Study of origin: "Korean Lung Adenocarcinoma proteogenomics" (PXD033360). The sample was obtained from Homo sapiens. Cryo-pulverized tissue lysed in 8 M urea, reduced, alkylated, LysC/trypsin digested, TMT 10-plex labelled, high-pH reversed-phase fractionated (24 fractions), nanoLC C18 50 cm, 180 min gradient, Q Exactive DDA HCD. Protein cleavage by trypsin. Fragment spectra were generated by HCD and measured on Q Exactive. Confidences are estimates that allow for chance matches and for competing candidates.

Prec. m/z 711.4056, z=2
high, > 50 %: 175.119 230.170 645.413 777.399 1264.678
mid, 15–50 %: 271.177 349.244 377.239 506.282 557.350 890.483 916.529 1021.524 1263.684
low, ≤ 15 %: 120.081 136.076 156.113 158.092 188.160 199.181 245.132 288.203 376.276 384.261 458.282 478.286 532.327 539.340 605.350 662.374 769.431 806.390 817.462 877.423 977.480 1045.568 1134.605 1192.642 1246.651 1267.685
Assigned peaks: 120.081 is imm. F, 158.092 is y_1-NH3, 175.119 is y_1, 230.170 is cleaved tag, 245.132 is internal IM, 271.177 is y_2-NH3, 288.203 is y_2, 349.244 is a_1, 377.239 is b_1, 384.261 is y_3-NH3, 478.286 is a_2, 506.282 is b_2, 532.327 is y_4, 605.350 is b_3, 645.413 is y_5, 662.374 is b_4, 777.399 is b_5, 817.462 is y_7, 890.483 is b_6, 916.529 is y_8, 1021.524 is b_7, 1045.568 is y_9, 1134.605 is b_8
Sequence: (tmt)-FEVGDIMLIR
Assignment confidence: 0.99
Modified residues: a TMT 6/10/11-plex tag on the N-terminus
Bond coverage: 9 of 9
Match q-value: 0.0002
Precursor neutral mass: 1420.797 Da
Stretches of unproven order: none